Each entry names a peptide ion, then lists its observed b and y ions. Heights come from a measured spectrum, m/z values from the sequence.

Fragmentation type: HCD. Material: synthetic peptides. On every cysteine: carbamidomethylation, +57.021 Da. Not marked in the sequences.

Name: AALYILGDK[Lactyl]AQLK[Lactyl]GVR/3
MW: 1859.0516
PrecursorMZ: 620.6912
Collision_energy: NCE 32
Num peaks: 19
143.081 23 b2+
175.119 83 y1+
256.166 72 b3+
331.209 91 y3+
419.229 36 b4+
509.284 7 b9++
531.325 50 y4+
532.313 38 b5+
644.409 72 y5+
645.397 9 b6+
664.880 10 y11++
721.422 17 y12++
772.468 100 y6+
843.505 82 y7+
1043.621 7 y8+
1158.648 15 y9+
1215.669 27 y10+
1328.753 7 y11+
1329.741 6 b12+

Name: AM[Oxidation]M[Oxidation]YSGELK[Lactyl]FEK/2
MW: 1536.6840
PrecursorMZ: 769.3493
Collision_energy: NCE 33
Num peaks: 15
147.113 22 y1+
219.080 64 b2+
276.155 13 y2+
366.115 39 b3+
423.224 47 y3+
529.179 4 b4+
623.340 37 y4+
660.313 2 y10++
733.831 3 y11++
736.424 21 y5+
865.467 6 y6+
922.488 51 y7+
1009.520 100 y8+
1172.583 66 y9+
1319.619 29 y10+

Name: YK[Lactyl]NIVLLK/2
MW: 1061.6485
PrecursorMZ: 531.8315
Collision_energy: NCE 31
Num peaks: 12
147.113 100 y1+
260.197 43 y2+
364.187 36 b2+
373.281 51 y3+
450.300 6 y7++
472.349 27 y4+
585.433 12 y5+
591.314 25 b4+
690.382 18 b5+
699.476 81 y6+
803.466 3 b6+
899.592 35 y7+

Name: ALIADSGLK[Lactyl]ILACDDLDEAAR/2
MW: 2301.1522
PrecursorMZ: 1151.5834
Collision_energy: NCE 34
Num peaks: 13
175.119 79 y1+
185.128 79 b2+
246.156 15 y2+
298.213 56 b3+
317.193 43 y3+
446.236 100 y4+
561.263 18 y5+
628.330 29 b7+
674.347 66 y6+
741.414 14 b8+
789.374 42 y7+
941.530 20 b9+
1054.614 15 b10+

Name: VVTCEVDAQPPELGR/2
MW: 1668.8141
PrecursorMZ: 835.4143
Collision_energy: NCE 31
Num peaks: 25
175.119 4 y1+
199.144 17 b2+
232.140 8 y2+
300.192 8 b3+
345.224 10 y3+
460.222 3 b4+
474.267 1 y4+
541.285 1 y10++
571.320 8 y5+
589.265 12 b5+
605.807 1 y11++
668.373 100 y6+
688.333 6 b6+
796.431 12 y7+
803.360 2 b7+
867.468 21 y8+
874.398 4 b8+
982.495 33 y9+
1002.456 2 b9+
1081.564 15 y10+
1099.509 1 b10+
1210.606 10 y11+
1370.637 8 y12+
1471.685 8 y13+
1495.710 1 b14+

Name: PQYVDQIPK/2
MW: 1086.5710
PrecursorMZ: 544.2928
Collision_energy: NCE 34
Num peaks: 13
147.113 23 y1+
226.119 59 b2+
244.166 100 y2+
357.250 6 y3+
389.182 21 b3+
485.308 6 y4+
488.250 11 b4+
600.335 11 y5+
603.277 12 b5+
699.404 12 y6+
731.336 13 b6+
862.467 30 y7+
990.525 20 y8+